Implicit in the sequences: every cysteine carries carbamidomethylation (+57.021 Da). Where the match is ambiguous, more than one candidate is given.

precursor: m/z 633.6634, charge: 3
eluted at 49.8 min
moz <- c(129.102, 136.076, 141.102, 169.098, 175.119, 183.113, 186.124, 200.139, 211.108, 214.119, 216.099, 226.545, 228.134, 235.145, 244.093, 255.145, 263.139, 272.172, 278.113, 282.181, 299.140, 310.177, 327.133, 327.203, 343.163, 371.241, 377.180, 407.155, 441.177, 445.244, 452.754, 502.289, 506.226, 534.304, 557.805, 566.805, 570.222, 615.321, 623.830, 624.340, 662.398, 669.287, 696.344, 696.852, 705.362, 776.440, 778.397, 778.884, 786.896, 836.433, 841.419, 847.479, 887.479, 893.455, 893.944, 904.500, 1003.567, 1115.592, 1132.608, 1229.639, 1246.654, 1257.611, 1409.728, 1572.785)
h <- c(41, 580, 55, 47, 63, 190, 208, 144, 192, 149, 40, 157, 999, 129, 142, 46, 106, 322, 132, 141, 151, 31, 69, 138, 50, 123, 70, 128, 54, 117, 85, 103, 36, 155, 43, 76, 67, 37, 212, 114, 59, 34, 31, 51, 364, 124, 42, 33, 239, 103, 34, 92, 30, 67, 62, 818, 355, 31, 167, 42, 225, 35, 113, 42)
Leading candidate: INVYYNEVGANKYVPR
P(correct): 0.99
Modified residues: none
Calculated mass: 1897.9686 Da
Precursor error: -0.1 ppm
Explained intensity: 87%
Bond coverage: 15 of 15
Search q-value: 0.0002
Fragment ions: y_1 at 175.119 | y_2 at 272.172 | y_3 at 371.241 | y_3^2 at 186.124 | y_4 at 534.304 | y_5 at 662.398 | y_6 at 776.440 | y_7 at 847.479 | y_8 at 904.500 | y_8^2 at 452.754 | y_9 at 1003.567 | y_9^2 at 502.289 | y_10 at 1132.608 | y_10^2 at 566.805 | y_11 at 1246.654 | y_11^2 at 623.830 | y_12 at 1409.728 | y_12^2 at 705.362 | y_13 at 1572.785 | y_13^2 at 786.896 | y_14^2 at 836.433 | y_15^2 at 893.455 | b_2 at 228.134 | b_3 at 327.203 | y_2-17 at 255.145 | y_8-17 at 887.479 | y_10-17 at 1115.592 | y_10-18^2 at 557.805 | y_11-17 at 1229.639 | y_11-17^2 at 615.321 | y_12-17^2 at 696.852 | b_2-17 at 211.108 | b_3-17 at 310.177 | a_2 at 200.139 | int(NV) at 214.119 | int(NE-28) at 216.099 | int(VY-28) at 235.145 | int(NE) at 244.093 | int(VY) at 263.139 | int(YN) at 278.113 | int(YY-28) at 299.140 | int(YY) at 327.133 | int(NEV) at 343.163 | int(NVY) at 377.180 | int(YNE) at 407.155 | int(YYN) at 441.177 | int(YNEV) at 506.226 | int(YYNE) at 570.222 | imm. Y at 136.076

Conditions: The specimen is from Fomitopsis pinicola. The digest was prepared with trypsin. Tandem mass spectra were obtained on Orbitrap Exploris 480.